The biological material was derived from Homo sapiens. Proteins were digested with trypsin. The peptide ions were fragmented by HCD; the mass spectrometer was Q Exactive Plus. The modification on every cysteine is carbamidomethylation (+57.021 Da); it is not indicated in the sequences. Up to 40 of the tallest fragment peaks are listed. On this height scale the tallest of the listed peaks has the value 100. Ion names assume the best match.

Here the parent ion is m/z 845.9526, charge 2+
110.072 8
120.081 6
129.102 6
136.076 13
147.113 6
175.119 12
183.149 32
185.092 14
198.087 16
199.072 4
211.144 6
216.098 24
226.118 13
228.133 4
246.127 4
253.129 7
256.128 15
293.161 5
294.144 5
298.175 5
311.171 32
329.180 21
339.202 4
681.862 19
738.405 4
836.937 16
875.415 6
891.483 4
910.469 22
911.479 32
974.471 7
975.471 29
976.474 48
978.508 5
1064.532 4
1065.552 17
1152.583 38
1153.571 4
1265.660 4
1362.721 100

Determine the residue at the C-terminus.
That is arginine (R).

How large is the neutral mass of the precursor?
The neutral mass is 1689.891 Da, from (m/z − 1.00728) × 2.

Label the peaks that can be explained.
175.119: y1
891.483: y8
978.508: y9
1065.552: y10
1152.583: y11
1265.660: y12
1362.721: y13
681.862: y13^2
738.405: y14^2
216.098: b2
329.180: b3
974.471: b10
198.087: b2-H2O
199.072: b2-NH3
311.171: b3-H2O
836.937: prec-H2O^2
183.149: internal IP-CO
211.144: internal IP
298.175: internal SIP

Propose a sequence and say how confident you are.
QSIPISSSSSTVLQTR
Probability correct: 99%
Close rivals: none close